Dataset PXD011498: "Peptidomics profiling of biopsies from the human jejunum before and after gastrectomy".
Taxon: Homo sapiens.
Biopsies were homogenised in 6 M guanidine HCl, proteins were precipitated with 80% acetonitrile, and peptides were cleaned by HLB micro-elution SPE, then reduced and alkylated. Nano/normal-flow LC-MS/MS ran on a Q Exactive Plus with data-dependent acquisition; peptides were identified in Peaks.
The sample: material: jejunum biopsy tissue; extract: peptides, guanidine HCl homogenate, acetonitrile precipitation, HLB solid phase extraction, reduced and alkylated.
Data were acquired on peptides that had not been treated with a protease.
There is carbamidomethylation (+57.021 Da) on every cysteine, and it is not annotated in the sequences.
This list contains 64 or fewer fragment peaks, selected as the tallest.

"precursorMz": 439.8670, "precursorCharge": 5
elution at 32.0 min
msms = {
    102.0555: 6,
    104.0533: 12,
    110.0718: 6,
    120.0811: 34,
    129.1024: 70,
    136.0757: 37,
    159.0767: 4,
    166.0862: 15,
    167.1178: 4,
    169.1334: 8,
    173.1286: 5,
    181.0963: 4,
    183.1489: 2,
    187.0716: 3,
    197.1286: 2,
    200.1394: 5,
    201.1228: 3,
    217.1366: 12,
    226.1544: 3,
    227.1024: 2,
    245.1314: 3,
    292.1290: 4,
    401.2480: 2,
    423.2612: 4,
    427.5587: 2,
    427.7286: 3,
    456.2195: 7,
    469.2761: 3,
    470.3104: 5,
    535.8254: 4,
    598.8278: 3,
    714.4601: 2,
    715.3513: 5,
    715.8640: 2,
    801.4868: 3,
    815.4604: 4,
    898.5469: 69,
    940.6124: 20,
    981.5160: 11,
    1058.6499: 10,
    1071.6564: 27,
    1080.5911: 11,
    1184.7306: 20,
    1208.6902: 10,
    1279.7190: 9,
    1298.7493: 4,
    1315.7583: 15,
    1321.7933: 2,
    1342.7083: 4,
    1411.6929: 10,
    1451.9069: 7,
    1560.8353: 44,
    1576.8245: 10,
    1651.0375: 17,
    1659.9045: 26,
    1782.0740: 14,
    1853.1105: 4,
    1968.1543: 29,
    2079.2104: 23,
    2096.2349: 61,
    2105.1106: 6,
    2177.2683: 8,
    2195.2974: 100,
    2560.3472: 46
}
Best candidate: VKDAMAKIQAKIPGLKRKAE
P(correct): 0.90
PTMs: none
Elemental formula: C97H175N29O26S
Theoretical neutral mass: 2194.2984 Da
Precursor error: +0.1 ppm
Explained intensity: 38%
Backbone bonds with an ion: 8 of 19
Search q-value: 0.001
Precursor neutral mass: 2194.299 Da
Peak labels: y7 at 801.4868; y7^2 at 401.2480; y8 at 898.5469; y13 at 1451.9069; y15 at 1651.0375; y16 at 1782.0740; y17 at 1853.1105; y18 at 1968.1543; y19 at 2096.2349; y12-17 at 1321.7933; y19-17 at 2079.2104; p at 2195.2974; Imm-E at 102.0555; Imm-M at 104.0533